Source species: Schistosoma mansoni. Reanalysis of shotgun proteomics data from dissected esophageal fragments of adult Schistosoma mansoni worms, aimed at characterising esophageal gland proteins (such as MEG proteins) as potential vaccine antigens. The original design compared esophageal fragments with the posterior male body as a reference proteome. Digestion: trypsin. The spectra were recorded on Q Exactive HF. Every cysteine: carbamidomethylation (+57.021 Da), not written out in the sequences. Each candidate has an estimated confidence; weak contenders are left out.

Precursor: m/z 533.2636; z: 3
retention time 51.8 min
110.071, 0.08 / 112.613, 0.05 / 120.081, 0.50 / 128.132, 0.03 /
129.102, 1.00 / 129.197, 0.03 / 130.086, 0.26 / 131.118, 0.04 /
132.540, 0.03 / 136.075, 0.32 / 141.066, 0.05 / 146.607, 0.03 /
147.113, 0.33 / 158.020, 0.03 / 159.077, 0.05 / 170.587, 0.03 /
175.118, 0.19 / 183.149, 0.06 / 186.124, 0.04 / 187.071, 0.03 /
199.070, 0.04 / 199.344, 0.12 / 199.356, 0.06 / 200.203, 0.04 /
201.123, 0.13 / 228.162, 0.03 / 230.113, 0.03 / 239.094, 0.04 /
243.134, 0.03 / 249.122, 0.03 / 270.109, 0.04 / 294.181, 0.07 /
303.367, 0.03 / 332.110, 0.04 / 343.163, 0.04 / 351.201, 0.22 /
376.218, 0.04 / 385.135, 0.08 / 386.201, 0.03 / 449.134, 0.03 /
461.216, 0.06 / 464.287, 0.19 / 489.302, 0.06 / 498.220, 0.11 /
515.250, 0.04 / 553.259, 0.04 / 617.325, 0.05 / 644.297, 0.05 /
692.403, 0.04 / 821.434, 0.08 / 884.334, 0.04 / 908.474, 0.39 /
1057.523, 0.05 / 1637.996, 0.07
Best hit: M[Oxidation]GEDLKSEDILGFK, 99%
Molecular formula: C69H112N16O25S
Monoisotopic mass: 1596.7705 Da
Error: -1.0 ppm
Explained intensity: 62%
Backbone bonds with an ion: 8 of 13
Fragment matches: 129.102 [y1-H2O], 120.081 [imm(F)], 908.474 [y8], 147.113 [y1], 130.086 [y1-NH3], 351.201 [y3], 464.287 [y4], 498.220 [b5-CH4SO], 821.434 [y7], 385.135 [b4-CH4SO], 294.181 [y2], 141.066 [b2-CH4SO], 644.297 [b12-NH3^2], 692.403 [y6], 270.109 [b3-CH4SO], 332.110 [internal SED], 449.134 [b4]